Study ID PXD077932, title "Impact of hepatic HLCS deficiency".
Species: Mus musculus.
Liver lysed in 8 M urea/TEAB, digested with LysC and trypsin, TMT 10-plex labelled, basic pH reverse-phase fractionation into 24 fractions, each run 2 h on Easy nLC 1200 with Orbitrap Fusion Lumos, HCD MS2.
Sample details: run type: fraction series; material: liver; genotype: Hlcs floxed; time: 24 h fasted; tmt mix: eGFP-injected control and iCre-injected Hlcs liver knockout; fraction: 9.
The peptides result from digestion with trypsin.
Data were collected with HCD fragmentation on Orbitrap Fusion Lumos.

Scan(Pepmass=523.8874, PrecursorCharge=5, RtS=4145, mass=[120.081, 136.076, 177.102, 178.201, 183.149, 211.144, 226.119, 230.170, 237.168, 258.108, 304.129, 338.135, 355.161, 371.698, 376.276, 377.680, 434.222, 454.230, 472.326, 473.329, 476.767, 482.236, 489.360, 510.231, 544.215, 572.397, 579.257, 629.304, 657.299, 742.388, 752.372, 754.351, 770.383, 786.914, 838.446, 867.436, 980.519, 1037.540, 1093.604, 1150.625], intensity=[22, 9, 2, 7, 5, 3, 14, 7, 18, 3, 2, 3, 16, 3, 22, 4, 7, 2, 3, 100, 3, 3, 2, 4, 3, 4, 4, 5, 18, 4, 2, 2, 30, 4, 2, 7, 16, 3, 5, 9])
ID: LSDGHFIPILGFGTYAPQEVPK[TMT6plex] (confidence 90%)
PTMs: a TMT 6/10/11-plex tag on K22; Chemical formula: C121[13C]4H188N27[15N]O33; Error: +0.3 ppm; Explained intensity: 87%; Bonds covered: 10 of 21; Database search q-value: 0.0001; Protein: Estradiol 17 beta-dehydrogenase 5 (Akr1c6, P70694); Position in protein: 10-31; Species: Mus musculus; Measured neutral mass: 2614.401 Da
Peak identities: [(120.081, "immonium F"), (136.076, "immonium Y"), (183.149, "int. IP-CO"), (211.144, "int. IP"), (226.119, "int. PQ"), (230.170, "cleaved tag"), (237.168, "y2++"), (258.108, "int. QE"), (355.161, "b4-H2O"), (376.276, "y1"), (434.222, "b8++"), (454.230, "int. PQEV"), (473.329, "y2"), (482.236, "a5"), (510.231, "b5"), (572.397, "y3"), (629.304, "a6"), (657.299, "b6"), (742.388, "a7"), (752.372, "b7-H2O"), (770.383, "b7"), (867.436, "b8"), (980.519, "b9"), (1093.604, "b10"), (1150.625, "b11")]